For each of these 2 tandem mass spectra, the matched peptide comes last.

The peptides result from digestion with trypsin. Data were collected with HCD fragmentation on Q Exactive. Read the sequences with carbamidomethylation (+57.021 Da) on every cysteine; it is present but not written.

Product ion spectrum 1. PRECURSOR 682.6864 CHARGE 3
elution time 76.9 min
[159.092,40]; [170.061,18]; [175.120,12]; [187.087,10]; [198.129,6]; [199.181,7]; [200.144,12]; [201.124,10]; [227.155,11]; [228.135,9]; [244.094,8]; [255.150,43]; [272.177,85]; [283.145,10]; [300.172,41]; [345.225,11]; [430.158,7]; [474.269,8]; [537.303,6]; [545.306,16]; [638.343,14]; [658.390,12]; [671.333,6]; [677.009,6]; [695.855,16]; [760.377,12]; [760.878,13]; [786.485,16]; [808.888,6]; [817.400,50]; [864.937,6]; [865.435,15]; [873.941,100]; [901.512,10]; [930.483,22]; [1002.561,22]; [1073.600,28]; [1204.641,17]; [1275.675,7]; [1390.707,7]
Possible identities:
1. WLLNEDAMATDKLAEGIR (0.99)
Fragment matches:
* 159.092 = immonium W
* 175.120 = y1
* 228.135 = int. LN
* 244.094 = int. NE
* 272.177 = a2
* 300.172 = b2
* 345.225 = y3
* 430.158 = int. NEDA
* 474.269 = y4
* 537.303 = y10^2
* 545.306 = y5
* 638.343 = y12^2
* 658.390 = y6
* 677.009 = precursor-NH3^3
* 695.855 = y13^2
* 760.377 = y14^2
* 760.878 = y14^2 M+1
* 786.485 = y7
* 808.888 = y15-NH3^2
* 817.400 = y15^2
* 864.937 = y16-H2O^2
* 865.435 = y16-NH3^2
* 873.941 = y16^2
* 901.512 = y8
* 930.483 = y17^2
* 1002.561 = y9
* 1073.600 = y10
* 1204.641 = y11
* 1275.675 = y12
* 1390.707 = y13

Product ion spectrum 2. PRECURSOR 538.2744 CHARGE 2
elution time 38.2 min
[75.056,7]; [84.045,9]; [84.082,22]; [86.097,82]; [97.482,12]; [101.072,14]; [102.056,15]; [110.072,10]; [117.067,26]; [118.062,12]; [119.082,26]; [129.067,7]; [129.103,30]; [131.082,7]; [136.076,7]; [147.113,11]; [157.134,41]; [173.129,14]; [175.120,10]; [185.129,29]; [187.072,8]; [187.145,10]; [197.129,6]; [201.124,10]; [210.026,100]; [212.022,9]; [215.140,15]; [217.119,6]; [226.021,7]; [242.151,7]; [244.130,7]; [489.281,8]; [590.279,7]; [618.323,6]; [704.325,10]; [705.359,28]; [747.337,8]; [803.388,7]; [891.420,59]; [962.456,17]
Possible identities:
1. LAGESESNLR (0.98)
Fragment matches:
* 84.045 = immonium E-H2O
* 86.097 = immonium L/I
* 102.056 = immonium E
* 157.134 = a2
* 175.120 = y1
* 185.129 = b2
* 242.151 = b3
* 489.281 = y4
* 618.323 = y5
* 705.359 = y6
* 891.420 = y8
* 962.456 = y9